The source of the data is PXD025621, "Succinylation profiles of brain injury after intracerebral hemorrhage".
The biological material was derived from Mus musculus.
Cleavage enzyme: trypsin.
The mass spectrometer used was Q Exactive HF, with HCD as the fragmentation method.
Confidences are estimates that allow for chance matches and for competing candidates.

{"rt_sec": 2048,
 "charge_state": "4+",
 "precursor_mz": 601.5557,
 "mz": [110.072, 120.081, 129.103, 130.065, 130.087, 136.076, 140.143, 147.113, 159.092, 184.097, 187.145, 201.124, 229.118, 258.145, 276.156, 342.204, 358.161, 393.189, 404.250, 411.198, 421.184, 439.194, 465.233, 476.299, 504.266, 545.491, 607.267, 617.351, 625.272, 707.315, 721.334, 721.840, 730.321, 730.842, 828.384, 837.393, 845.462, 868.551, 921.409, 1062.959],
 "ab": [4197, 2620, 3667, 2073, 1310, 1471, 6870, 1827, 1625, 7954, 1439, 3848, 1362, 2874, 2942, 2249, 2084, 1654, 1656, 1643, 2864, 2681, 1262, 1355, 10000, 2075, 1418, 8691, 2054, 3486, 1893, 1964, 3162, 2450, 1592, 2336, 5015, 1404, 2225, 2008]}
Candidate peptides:
* ETAHWKPPPWNDVDILK(succ)EK, probability 0.90
Share of listed intensity explained: 65%; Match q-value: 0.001; Protein: NADH dehydrogenase [ubiquinone] iron-sulfur protein 2, mitochondrial (Ndufs2, Q91WD5); Organism: Mus musculus
Assignments: 504.266 y3; 617.351 y4; 845.462 y6; 110.072 immonium H; 201.124 int. DI-CO; 129.103 y1-H2O; 707.315 int. PPPWND; 276.156 y2; 258.145 y2-H2O; 421.184 b4-H2O; 439.194 b4; 837.393 b14²⁺; 342.204 int. LK(succ); 358.161 int. K(succ)E; 625.272 b5; 721.840 b12-H2O²⁺ M+1; 721.334 b12-H2O²⁺; 147.113 y1; 411.198 a4; 159.092 immonium W; 828.384 b14-H2O²⁺; 607.267 b5-H2O; 229.118 int. DI; 130.087 y1-NH3; 465.233 b8-H2O²⁺